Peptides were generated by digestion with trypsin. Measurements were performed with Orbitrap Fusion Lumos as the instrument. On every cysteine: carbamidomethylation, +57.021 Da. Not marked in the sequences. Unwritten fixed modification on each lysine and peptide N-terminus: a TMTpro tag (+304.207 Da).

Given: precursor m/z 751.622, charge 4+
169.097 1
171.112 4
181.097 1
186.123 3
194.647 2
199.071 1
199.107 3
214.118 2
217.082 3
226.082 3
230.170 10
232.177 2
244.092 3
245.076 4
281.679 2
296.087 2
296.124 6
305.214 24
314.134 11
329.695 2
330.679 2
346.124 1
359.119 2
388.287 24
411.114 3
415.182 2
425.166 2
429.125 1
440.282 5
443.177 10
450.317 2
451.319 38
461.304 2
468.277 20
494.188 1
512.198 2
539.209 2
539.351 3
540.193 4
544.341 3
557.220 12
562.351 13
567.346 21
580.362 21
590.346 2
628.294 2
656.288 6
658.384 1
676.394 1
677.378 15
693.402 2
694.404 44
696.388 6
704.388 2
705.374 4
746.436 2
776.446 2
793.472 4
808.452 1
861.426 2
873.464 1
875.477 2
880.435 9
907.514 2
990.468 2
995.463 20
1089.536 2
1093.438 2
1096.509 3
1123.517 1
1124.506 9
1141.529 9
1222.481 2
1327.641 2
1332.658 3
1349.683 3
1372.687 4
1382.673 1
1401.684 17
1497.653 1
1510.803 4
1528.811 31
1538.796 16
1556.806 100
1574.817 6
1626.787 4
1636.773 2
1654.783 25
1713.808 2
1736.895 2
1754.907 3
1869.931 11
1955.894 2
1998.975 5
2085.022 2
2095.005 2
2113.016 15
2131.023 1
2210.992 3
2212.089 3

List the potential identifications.
YVES[Phospho]DDEKPTDENVNEK
Estimated confidence: very strong
Could also be: -

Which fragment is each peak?
451.319 -> y1 | 580.362 -> y2 | 694.404 -> y3 | 793.472 -> y4 | 907.514 -> y5 | 1349.683 -> y9 | 468.277 -> b1 | 567.346 -> b2 | 696.388 -> b3 | 1093.438 -> b6 | 1222.481 -> b7 | 1654.783 -> b8 | 2210.992 -> b13 | 562.351 -> y2-H2O | 281.679 -> y2-H2O^2 | 676.394 -> y3-H2O | 677.378 -> y3-NH3 | 776.446 -> y4-NH3 | 1332.658 -> y9-NH3 | 880.435 -> b5-H3PO4 | 995.463 -> b6-H3PO4 | 1124.506 -> b7-H3PO4 | 1556.806 -> b8-H3PO4 | 1636.773 -> b8-H2O | 1754.907 -> b10-H3PO4 | 1869.931 -> b11-H3PO4 | 1998.975 -> b12-H3PO4 | 2113.016 -> b13-H3PO4 | 2212.089 -> b14-H3PO4 | 440.282 -> a1 | 539.351 -> a2 | 1626.787 -> a8 | 171.112 -> int(PT-CO) | 181.097 -> int(PT-H2O) | 186.123 -> int(NV-CO) | 199.071 -> int(TD-H2O) | 199.107 -> int(PT) | 214.118 -> int(NV) | 217.082 -> int(TD) | 226.082 -> int(EN-H2O) | 244.092 -> int(EN) | 245.076 -> int(DE) | 296.124 -> int(PTD-H2O) | 314.134 -> int(PTD) | 346.124 -> int(TDE) | 359.119 -> int(DEN) | 443.177 -> int(PTDE) | 557.220 -> int(PTDEN) | 656.288 -> int(PTDENV) | 746.436 -> int(KPTD) | 305.214 -> tag ion